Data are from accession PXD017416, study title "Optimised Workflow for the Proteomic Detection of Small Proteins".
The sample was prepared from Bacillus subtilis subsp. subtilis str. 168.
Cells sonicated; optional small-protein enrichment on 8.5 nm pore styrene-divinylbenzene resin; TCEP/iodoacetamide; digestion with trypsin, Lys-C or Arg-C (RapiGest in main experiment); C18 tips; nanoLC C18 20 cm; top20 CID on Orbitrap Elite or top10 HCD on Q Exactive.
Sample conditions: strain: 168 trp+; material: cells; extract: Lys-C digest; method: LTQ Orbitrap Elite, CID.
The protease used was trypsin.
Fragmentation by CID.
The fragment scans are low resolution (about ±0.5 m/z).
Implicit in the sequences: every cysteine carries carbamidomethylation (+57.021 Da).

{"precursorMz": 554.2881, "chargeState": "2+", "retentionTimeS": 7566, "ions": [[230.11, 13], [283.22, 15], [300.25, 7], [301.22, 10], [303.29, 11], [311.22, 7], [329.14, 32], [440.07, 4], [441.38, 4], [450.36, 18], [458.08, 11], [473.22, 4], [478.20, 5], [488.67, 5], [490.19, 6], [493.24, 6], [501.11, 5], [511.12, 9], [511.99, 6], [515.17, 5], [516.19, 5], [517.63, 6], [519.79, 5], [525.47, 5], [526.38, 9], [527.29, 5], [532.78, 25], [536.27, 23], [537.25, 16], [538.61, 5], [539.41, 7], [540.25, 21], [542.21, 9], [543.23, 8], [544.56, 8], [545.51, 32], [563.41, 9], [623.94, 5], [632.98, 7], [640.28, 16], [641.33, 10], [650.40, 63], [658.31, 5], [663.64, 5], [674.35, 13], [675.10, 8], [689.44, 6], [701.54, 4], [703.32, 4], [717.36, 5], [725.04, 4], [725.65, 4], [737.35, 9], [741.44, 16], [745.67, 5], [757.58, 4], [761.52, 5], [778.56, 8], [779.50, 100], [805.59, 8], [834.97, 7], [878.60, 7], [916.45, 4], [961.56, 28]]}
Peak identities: {"y3 +GVK": 303.29, "y4 +F": 450.36, "y5 +I": 563.41, "y6 +S": 650.40, "y7 +E": 779.50, "y8 +V": 878.60, "b2 +[Carbamyl]-DA": 230.11, "b3 +V": 329.14, "b6 +ESI": 658.31, "b7 +F": 805.59, "b9 +GV": 961.56, "y7-H2O": 761.52, "b3-H2O": 311.22, "b6-H2O": 640.28, "a3": 301.22, "precursor-H2O 2+": 545.51}
Putative peptide: [Carbamyl]-DAVESIFGVK
Probability: 0.85
Other possibilities: something unlisted - 0.15
Molecular formula: C49H78N12O17
Precursor error: +0.8 ppm
Explained intensity: 49%
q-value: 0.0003
Protein match: Large ribosomal subunit protein uL23 (rplW, P42924)
Measured neutral mass: 1106.562 Da
Order not fixed by the main ion series: D1-A2, G8-V9